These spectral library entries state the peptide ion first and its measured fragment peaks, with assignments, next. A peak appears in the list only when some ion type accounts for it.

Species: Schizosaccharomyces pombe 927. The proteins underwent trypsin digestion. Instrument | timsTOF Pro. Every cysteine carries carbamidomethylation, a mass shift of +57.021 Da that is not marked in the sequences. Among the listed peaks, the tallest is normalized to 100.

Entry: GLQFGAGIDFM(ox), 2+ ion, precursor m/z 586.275
249.12	65	y2-CH4SO
299.17	48	b3
313.12	87	y2
410.14	37	y3-H2O
428.15	100	y3
446.24	57	b4
556.28	41	b6-H2O
598.26	40	y5
613.31	49	b7-H2O
614.30	46	b7-NH3
631.32	76	b7
669.29	35	y6
726.32	39	y7
Chance of being right: 99%